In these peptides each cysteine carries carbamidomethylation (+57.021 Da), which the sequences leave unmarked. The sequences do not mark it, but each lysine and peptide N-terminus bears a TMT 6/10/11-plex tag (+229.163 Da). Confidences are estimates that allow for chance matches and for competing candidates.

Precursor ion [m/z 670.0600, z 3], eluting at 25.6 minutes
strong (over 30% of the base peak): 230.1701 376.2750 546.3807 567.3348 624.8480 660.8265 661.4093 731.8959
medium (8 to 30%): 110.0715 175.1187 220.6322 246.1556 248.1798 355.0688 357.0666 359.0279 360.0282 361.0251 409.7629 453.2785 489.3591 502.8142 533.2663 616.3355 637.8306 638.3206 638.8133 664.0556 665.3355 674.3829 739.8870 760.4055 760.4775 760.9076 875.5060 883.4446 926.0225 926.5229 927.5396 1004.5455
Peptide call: VRPVHSVEDVDGLK (99%)
Modifications: only the fixed ones
Molecular formula: C83[13C]8H152N22[15N]2O26
Explained intensity: 60%
Precursor neutral mass: 2007.158 Da
Order taken from the database: V1-H5
Identified fragments: y1 = 376.2750, y2 = 489.3591, y3 = 546.3807, y4 = 661.4093, y5 = 760.4775, y6 = 875.5060, y7 = 1004.5455, b5(2+) = 409.7629, b6(2+) = 453.2785, b7(2+) = 502.8142, b8(2+) = 567.3348, b9(2+) = 624.8480, b10(2+) = 674.3829, b11(2+) = 731.8959, b12(2+) = 760.4055, b9-NH3(2+) = 616.3355, prec-H2O(3+) = 664.0556, immonium H = 110.0715, whole tag = 230.1701, b12(2+)+i = 760.9076

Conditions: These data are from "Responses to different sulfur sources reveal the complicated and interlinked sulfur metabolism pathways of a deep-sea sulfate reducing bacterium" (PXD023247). organism=Oceanidesulfovibrio marinus. Recorded for this sample: run type: fraction series; strain: CS1; material: cells. Digestion enzyme: trypsin. Mass spectrometer: Q Exactive Plus. Fragmentation method: HCD.